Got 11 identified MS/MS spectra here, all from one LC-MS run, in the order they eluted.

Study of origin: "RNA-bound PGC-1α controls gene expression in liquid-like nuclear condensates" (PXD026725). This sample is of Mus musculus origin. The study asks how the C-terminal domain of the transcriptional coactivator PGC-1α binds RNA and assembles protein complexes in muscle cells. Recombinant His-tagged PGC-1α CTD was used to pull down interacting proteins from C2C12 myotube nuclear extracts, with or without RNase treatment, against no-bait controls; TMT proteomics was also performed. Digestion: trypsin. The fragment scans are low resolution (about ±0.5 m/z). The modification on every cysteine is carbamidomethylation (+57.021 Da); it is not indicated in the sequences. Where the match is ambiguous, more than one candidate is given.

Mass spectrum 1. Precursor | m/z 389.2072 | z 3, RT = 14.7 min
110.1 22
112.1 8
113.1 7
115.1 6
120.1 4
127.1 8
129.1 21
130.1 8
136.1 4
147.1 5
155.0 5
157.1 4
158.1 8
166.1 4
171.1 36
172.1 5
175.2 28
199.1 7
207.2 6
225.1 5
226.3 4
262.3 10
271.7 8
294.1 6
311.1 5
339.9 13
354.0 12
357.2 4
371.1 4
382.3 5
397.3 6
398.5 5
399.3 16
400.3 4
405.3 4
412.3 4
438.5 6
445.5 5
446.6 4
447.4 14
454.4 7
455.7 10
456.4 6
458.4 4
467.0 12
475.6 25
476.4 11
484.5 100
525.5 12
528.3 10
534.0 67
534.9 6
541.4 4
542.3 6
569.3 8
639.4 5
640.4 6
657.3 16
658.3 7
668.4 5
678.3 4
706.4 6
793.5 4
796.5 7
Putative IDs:
* VVGPREEHSR: very strong, 99%
Molecular formula: C48H80N18O16 | Cleavages seen: 8 of 9 | Measured neutral mass: 1164.600 Da | Order taken from the database: P4-R5
Peaks accounted for:
ion	m/z
imm. H	110.1
y1-H2O+	157.1
y1-NH3+	158.1
a2+	171.1
y1+	175.2
b2+	199.1
y2+	262.3
y3+	399.3
y3+ isotope	400.3
y7++	455.7
y8++	484.5
y4+	528.3
y9++	534.0
y5+	657.3
y5+ isotope	658.3

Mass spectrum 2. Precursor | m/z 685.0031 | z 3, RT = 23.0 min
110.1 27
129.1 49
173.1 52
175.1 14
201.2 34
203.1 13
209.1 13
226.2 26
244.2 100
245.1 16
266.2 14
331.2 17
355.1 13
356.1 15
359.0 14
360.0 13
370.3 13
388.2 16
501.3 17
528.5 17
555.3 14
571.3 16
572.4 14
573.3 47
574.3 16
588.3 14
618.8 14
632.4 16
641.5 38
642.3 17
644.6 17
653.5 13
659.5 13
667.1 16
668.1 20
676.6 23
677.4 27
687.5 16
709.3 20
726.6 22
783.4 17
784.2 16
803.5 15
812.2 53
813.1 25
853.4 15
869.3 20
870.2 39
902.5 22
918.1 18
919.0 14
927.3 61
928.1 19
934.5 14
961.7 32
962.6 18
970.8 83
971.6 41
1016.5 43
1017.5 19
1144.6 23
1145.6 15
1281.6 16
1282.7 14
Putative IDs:
* LSDDGNVAHKNSELGQGSPK: very strong, 99%
Molecular formula: C84H137N27O33 | Cleavages seen: 14 of 19 | Measured neutral mass: 2051.987 Da | Order taken from the database: V7-A8, S12-L14, G15-Q16, P19-K20
Peaks accounted for:
ion	m/z
imm. H	110.1
y1-H2O+	129.1
a2+	173.1
b2+	201.2
y2-H2O+	226.2
y2+	244.2
y3+	331.2
y4+	388.2
y6-H2O+	555.3
y6+	573.3
y6+ isotope	574.3
y12-H2O++	632.4
y12++	641.5
y14++	726.6
y15++	783.4
y16++	812.2
y17++	869.3
y9+	902.5
y18-H2O++	918.1
y18++	927.3
y19-H2O++	961.7
y19++	970.8
y10+	1016.5
y10+ isotope	1017.5
y11+	1144.6
y11+ isotope	1145.6
y12+	1281.6
y12+ isotope	1282.7

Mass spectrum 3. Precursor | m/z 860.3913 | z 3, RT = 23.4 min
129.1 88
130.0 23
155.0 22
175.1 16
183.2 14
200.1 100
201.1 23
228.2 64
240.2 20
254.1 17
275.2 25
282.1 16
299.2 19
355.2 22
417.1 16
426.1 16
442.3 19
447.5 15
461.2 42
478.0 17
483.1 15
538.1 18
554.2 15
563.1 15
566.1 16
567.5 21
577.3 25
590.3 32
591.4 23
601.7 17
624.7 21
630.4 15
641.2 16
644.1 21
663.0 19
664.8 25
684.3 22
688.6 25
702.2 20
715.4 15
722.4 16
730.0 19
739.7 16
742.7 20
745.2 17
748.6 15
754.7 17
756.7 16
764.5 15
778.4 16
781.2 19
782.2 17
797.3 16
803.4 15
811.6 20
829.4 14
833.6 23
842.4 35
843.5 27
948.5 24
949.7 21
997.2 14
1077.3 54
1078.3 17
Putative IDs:
* NLAKPGVTSTSDSEDEDDQEGEKK: strong, 90%
Molecular formula: C103H167N29O48 | Cleavages seen: 7 of 23 | Measured neutral mass: 2578.152 Da | Order taken from the database: N1-L2, K4-E16, D18-Q19, G21-E22
Peaks accounted for:
ion	m/z
y1-H2O+	129.1
a2+	200.1
b2+	228.2
y2+	275.2
b3+	299.2
y4+	461.2
y5+	590.3
b8-NH3+	764.5
y7+	833.6
y8+	948.5
y9+ or y20++	1077.3

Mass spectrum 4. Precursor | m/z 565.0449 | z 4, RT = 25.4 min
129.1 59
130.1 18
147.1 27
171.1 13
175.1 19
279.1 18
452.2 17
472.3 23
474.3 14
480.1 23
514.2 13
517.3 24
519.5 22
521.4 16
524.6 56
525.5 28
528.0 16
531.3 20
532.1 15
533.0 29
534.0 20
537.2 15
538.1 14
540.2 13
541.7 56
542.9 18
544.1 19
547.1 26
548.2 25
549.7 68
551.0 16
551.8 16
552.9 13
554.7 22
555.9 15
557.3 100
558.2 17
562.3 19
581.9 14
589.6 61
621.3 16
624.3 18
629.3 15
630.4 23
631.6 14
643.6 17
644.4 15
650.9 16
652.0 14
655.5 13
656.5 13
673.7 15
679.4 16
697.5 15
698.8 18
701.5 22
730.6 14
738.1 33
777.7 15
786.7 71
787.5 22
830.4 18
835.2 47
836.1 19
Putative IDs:
* SSSTEPPPPVRQEPAPKPNNK: strong, 90%
Molecular formula: C97H157N29O33 | Cleavages seen: 8 of 20 | Measured neutral mass: 2256.150 Da | Order taken from the database: S3-E5, P9-A15, P16-K17, P18-N20
Peaks accounted for:
ion	m/z
y1-H2O+	129.1
y1+	147.1
b2+	175.1
y4+	472.3
b5-H2O+	474.3
y15+++	557.3
y16+++	589.6
y6+	697.5
y13++	738.1
y14++	786.7
y15++	835.2

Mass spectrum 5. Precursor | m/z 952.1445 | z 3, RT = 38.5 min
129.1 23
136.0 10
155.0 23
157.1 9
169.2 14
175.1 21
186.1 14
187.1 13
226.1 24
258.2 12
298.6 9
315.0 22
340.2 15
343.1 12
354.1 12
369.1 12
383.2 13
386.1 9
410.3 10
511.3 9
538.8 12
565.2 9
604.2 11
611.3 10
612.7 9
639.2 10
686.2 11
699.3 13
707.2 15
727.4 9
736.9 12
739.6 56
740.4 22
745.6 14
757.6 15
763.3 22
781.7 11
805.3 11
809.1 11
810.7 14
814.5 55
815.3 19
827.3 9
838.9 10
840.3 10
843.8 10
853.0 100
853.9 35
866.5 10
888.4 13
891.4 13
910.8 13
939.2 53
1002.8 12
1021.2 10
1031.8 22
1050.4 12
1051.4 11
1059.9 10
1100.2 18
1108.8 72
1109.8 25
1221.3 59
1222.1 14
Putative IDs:
* GEVGAPGAPGGKGDSGAPGERGPPGTAGIPGAR: very strong, 99%
Molecular formula: C119H192N40O42 | Cleavages seen: 14 of 32 | Measured neutral mass: 2853.412 Da | Order taken from the database: G1-G4, G11-K12, S15-A17, P18-R21, G22-P24, G25-A32
Peaks accounted for:
ion	m/z
y1-H2O+	157.1
y1+	175.1
a3+	258.2
b4+	343.1
y4-NH3+	383.2
b6+	511.3
b8+	639.2
b24+++	686.2
y24+++	707.2
y25+++	739.6
y16++	745.6
y26+++	763.3
y28+++	814.5
y19++	853.0
y20++	910.8
y21++	939.2
y23++	1031.8
y12+	1050.4
y24++	1059.9
y25++	1108.8
y28++	1221.3

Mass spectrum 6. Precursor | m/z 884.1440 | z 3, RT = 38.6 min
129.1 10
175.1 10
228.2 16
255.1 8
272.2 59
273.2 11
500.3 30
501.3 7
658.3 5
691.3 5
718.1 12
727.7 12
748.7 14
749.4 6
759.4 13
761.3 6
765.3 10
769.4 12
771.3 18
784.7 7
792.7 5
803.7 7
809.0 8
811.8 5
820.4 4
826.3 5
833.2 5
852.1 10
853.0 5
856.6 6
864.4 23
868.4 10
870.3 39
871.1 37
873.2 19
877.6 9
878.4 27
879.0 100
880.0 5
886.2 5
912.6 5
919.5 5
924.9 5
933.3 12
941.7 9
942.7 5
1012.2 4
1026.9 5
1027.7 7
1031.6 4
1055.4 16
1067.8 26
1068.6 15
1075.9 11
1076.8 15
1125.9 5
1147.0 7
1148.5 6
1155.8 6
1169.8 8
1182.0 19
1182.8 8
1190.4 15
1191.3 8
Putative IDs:
* INIPPQRGPRPIREAGEPGDVEPR: strong, 90%
Molecular formula: C114H188N38O35 | Cleavages seen: 9 of 23 | Measured neutral mass: 2649.410 Da | Order taken from the database: I1-N2, P4-R10, P11-R13, E14-E17, P18-D20
Peaks accounted for:
ion	m/z
y1+	175.1
b2+	228.2
y2-NH3+	255.1
y2+	272.2
y4+	500.3
y4+ isotope	501.3
b20+++	718.1
b13++	748.7
y14++	761.3
y7+	769.4
b16-H2O++ or b16-NH3++	868.4
precursor-H2O+++	878.4
b17++	941.7
b20++	1075.9
b21++	1125.9
y21++	1155.8
b22++	1190.4

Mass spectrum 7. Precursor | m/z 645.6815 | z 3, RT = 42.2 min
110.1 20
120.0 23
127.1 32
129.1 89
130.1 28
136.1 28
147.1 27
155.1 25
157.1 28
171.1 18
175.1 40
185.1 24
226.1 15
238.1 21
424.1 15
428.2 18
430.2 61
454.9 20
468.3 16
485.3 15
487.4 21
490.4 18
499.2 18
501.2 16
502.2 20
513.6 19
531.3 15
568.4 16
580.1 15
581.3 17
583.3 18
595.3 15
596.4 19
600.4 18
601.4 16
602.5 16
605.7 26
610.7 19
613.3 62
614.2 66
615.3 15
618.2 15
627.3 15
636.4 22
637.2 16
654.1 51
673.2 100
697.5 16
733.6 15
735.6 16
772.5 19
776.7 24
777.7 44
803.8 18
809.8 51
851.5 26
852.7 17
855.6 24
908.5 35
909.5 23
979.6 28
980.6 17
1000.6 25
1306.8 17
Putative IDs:
* GAPSASASPTEAGPLRPQIK: very strong, 99%
Molecular formula: C83H139N25O28 | Cleavages seen: 11 of 19 | Measured neutral mass: 1934.023 Da | Order taken from the database: G1-A2, S4-A5, S6-A7, T10-E11, P14-R16, P17-I19
Peaks accounted for:
ion	m/z
b2+	129.1
y1+	147.1
b3+	226.1
y8++	454.9
y4-NH3+	468.3
y4+	485.3
y9++	490.4
y11++	605.7
y12++	654.1
y13++	697.5
y15++	776.7
y7+	851.5
y7+ isotope	852.7
y17++	855.6
y8+	908.5
y8+ isotope	909.5
y9+	979.6
y9+ isotope	980.6
y12+	1306.8

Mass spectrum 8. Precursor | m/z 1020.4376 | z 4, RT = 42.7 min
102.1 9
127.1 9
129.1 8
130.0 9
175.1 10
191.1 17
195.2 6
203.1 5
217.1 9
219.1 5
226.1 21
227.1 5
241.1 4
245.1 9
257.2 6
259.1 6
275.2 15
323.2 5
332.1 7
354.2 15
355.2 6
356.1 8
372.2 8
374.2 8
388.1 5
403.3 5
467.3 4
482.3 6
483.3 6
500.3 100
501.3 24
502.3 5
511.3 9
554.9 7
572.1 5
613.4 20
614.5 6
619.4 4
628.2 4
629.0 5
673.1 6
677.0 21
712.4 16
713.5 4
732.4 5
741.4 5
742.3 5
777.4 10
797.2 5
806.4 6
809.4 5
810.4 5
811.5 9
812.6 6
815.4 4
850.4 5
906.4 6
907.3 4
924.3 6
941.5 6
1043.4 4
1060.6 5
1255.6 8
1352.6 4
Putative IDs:
* MAPPPKEVEEDSEDEEM(+15.99)SEDEDDSSGEEEVVIPQKK: strong, 85%
Molecular formula: C166H260N40O75S2 | Cleavages seen: 11 of 35 | Measured neutral mass: 4077.721 Da | Order taken from the database: M1-A2, P3-V8, D11-M17, S18-S25, G26-E29
Peaks accounted for:
ion	m/z
b2++	102.1
y1-H2O+	129.1
y1-NH3+	130.0
a2+	175.1
b2+	203.1
y2-H2O+	257.2
y2+	275.2
y3+	403.3
y4-H2O+	482.3
y4+	500.3
y4+ isotope	501.3
b10++	554.9
y5+	613.4
y5+ isotope	614.5
y6+	712.4
y6+ isotope	713.5
y7+	811.5
y7+ isotope	812.6
b8+	850.4
y19++	1060.6
y11+	1255.6

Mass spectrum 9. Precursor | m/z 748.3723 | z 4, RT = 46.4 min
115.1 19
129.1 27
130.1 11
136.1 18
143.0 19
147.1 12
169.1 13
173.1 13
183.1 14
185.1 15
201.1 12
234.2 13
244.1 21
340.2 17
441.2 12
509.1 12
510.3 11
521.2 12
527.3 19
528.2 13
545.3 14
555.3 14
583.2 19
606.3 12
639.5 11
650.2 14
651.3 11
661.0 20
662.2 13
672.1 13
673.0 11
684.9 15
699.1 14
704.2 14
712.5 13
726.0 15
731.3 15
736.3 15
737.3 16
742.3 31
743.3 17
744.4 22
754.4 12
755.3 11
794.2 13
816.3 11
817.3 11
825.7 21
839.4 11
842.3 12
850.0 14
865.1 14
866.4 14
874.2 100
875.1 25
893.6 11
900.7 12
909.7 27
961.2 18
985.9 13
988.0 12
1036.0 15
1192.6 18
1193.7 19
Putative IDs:
* AAATETPIETSTAPSLEGAPKETSETSVSK: very strong, 99%
Molecular formula: C125H208N32O52 | Cleavages seen: 13 of 29 | Measured neutral mass: 2989.460 Da | Order taken from the database: A3-E5, P7-T12, S15-E17, G18-A19, P20-T23, T26-V28
Peaks accounted for:
ion	m/z
a2+	115.1
y1-H2O+	129.1
b2+	143.0
y1+	147.1
y2+	234.2
y5+	521.2
b6-H2O+	527.3
b6+	545.3
y17+++	583.2
y6+	650.2
y13++	661.0
y7+	737.3
y24+++ or y16-H2O++	816.3
y16++	825.7
y25+++	850.0
b9-H2O+	866.4
y17++	874.2
y18++	909.7
y11+	1192.6

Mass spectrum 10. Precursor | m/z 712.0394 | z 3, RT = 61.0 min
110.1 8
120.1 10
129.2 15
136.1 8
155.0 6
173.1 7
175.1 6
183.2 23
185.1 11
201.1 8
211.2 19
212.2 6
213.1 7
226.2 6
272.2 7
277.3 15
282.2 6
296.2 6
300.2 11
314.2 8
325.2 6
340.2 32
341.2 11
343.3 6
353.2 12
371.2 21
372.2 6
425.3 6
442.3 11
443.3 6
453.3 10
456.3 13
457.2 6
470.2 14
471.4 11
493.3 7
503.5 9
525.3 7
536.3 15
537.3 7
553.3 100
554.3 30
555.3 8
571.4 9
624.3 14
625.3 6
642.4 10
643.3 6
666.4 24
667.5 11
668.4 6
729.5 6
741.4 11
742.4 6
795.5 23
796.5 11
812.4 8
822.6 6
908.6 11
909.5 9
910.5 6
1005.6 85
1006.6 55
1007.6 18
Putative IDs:
* ETSAPSEGVTAVPLEIPPSPR: strong, 90%
Molecular formula: C93H152N24O33 | Cleavages seen: 8 of 20 | Measured neutral mass: 2133.096 Da | Order taken from the database: E1-V12, P18-S19
Peaks accounted for:
ion	m/z
y1+	175.1
b2-H2O+	213.1
y2+	272.2
y5++	277.3
b3-H2O+	300.2
b4-H2O+	371.2
b4-H2O+ isotope	372.2
y4+	456.3
y4+ isotope	457.2
y9++	503.5
y5-NH3+	536.3
y5-NH3+ isotope	537.3
y5+	553.3
y5+ isotope	554.3
y6+	666.4
y6+ isotope	667.5
b8-H2O+	741.4
b8-H2O+ isotope	742.4
y7+	795.5
y7+ isotope	796.5
y8+	908.6
y9+	1005.6
y9+ isotope	1006.6

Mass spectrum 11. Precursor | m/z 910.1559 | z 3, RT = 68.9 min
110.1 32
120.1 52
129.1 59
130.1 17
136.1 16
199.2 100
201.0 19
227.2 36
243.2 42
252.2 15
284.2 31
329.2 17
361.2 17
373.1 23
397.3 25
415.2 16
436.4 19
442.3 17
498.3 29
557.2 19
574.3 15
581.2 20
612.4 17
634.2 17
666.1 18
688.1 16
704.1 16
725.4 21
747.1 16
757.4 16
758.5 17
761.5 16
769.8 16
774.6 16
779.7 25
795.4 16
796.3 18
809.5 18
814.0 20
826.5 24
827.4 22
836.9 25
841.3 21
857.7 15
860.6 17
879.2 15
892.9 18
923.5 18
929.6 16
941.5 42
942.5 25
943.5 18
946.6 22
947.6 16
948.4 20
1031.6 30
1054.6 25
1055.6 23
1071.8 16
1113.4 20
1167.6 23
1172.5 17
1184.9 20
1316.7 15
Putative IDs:
* IISTLANKSDEIQNFIDTLNHTLK: very strong, 99%
Molecular formula: C120H198N32O40 | Cleavages seen: 10 of 23 | Measured neutral mass: 2727.446 Da | Order taken from the database: S3-T4, L5-E11, I12-F15, T22-K24
Peaks accounted for:
ion	m/z
imm. H	110.1
imm. F	120.1
y1-H2O+	129.1
a2+	199.2
b2+	227.2
y2-NH3+	243.2
y3+	361.2
b4-H2O+	397.3
b4+	415.2
y4+	498.3
y5+	612.4
y6+	725.4
y7+	826.5
y8-H2O+	923.5
y8+	941.5
y8+ isotope	942.5
y9+	1054.6
b11+	1172.5
b21++	1184.9